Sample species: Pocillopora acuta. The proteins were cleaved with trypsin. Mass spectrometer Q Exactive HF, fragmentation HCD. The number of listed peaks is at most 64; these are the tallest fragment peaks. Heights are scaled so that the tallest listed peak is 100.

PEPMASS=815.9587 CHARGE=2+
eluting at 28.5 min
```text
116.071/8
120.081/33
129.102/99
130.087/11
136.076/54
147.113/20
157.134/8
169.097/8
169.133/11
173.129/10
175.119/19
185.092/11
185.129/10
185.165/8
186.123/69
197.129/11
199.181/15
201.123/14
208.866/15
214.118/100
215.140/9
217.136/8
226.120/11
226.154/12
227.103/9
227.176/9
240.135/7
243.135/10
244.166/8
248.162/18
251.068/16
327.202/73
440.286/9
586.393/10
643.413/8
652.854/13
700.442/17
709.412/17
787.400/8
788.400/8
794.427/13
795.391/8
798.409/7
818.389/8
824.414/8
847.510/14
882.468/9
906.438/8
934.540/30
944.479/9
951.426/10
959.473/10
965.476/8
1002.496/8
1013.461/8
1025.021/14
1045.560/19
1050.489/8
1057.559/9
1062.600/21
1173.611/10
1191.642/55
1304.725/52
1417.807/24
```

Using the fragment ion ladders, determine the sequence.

Precursor m/z 815.9587, charge 2+, neutral mass 1629.903 Da.

y series (read from the C-terminus; start 19.018, water plus a proton):
y1 147.113: +128.095 = K
y2 248.162: +101.049 = T
y ion 586.393: +338.231 = a gap of unknown composition
y ion 643.413: +57.020 = G
y ion 700.442: +57.029 = G
y ion 847.510: +147.068 = F
y ion 934.540: +87.030 = S
y ion 1062.600: +128.060 = Q
y ion 1191.642: +129.042 = E
y ion 1304.725: +113.083 = L/I
y ion 1417.807: +113.082 = L/I
Final y -> MH+: 213.10 = a gap that may be G + R, or N + V (this step gives no order)

b ions, from the N-terminus, starting at a proton (1.007):
b2 214.118: +213.111 = a gap that may be G + R, or N + V (this step gives no order)
b3 327.202: +113.084 = L/I
b4 440.286: +113.084 = L/I

From these steps alone: [213.111 Da]LLEQSFGG[338.231 Da]TK. L stands for leucine or isoleucine, which have the same mass.

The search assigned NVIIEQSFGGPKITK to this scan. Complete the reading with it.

NV accounts for the 213.111 gap (calc. 213.111).
PKI accounts for the 338.231 gap (calc. 338.232).
The whole peptide comes to 1629.909 Da, against 1629.903 measured.

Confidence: confident
Identified fragments: 120.081 -> F immonium; 129.102 -> y_1-H2O; 130.087 -> y_1-NH3; 147.113 -> y_1; 186.123 -> a_2; 197.129 -> internal-IT-H2O; 199.181 -> internal-II-CO; 214.118 -> b_2; 215.140 -> internal-IT; 226.154 -> internal-PK; 227.176 -> internal-II; 243.135 -> internal-IE; 248.162 -> y_2; 327.202 -> b_3; 440.286 -> b_4; 586.393 -> y_5; 643.413 -> y_6; 652.854 -> y_12++; 700.442 -> y_7; 709.412 -> y_13++; 847.510 -> y_8; 934.540 -> y_9; 1045.560 -> y_10-NH3; 1062.600 -> y_10; 1173.611 -> y_11-H2O; 1191.642 -> y_11; 1304.725 -> y_12; 1417.807 -> y_13